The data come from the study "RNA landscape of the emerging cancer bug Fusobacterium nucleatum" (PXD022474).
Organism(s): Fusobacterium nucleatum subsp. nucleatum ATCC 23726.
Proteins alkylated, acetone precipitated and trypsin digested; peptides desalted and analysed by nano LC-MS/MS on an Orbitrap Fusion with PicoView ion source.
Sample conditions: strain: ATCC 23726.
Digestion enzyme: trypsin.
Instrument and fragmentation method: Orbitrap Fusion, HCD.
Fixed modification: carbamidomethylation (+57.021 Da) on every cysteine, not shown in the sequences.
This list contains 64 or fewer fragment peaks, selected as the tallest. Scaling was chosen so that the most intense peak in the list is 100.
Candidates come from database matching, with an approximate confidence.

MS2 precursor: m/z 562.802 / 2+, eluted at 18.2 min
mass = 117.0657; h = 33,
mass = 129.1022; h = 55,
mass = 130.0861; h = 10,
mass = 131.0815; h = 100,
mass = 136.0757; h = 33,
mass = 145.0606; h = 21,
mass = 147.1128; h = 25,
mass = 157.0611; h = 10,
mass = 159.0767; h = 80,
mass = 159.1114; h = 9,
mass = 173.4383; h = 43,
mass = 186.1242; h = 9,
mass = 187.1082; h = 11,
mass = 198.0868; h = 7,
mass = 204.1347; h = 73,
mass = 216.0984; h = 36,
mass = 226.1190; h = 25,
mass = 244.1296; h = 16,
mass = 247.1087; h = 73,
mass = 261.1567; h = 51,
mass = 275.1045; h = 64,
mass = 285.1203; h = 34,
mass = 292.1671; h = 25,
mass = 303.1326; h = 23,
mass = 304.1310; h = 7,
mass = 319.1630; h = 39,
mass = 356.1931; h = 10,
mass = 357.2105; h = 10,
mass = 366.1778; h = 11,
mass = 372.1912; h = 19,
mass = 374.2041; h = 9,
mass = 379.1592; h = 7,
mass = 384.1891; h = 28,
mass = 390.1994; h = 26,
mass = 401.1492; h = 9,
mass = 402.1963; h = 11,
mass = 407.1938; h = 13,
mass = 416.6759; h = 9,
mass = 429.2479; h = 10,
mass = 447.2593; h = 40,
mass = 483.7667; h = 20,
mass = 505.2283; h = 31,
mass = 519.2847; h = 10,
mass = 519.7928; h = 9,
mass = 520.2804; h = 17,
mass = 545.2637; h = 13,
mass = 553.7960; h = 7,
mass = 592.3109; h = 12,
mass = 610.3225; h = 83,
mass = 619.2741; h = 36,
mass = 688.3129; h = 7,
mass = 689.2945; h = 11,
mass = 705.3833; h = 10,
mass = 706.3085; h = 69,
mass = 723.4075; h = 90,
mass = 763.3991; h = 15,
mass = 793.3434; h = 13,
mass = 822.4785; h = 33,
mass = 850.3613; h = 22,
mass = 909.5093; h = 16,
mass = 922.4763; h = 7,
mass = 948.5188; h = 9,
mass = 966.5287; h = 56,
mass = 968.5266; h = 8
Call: SAGSVIYKDGK (confidence 99%)
Modifications: none
Formula: C49H81N13O17
Theoretical neutral mass: 1123.5873 Da
Share of listed intensity explained: 63%
Cleavages seen: 10 of 10
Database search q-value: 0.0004
Source protein: MORN repeat protein (HMPREF0397_0364, D5RAX9)
Residues: 209-219
Taxon: Fusobacterium nucleatum
Marked peaks: 147.11 (y1+), 204.13 (y2+), 319.16 (y3+), 447.26 (y4+), 610.32 (y5+), 723.41 (y6+), 822.48 (y7+), 909.51 (y8+), 966.53 (y9+), 483.77 (y9++), 519.28 (y10++), 159.08 (b2+), 216.10 (b3+), 303.13 (b4+), 402.20 (b5+), 129.10 (y1-H2O+), 130.09 (y1-NH3+), 186.12 (y2-H2O+), 187.11 (y2-NH3+), 429.25 (y4-H2O+), 592.31 (y5-H2O+), 948.52 (y9-H2O+), 198.09 (b3-H2O+), 285.12 (b4-H2O+), 384.19 (b5-H2O+), 131.08 (a2+), 374.20 (a5+), 553.80 (precursor-H2O++), 117.07 (int(GS-CO)), 145.06 (int(GS)), 244.13 (int(KD)), 292.17 (int(YK)), 407.19 (int(YKD)), 520.28 (int(IYKD)), 136.08 (Imm-Y)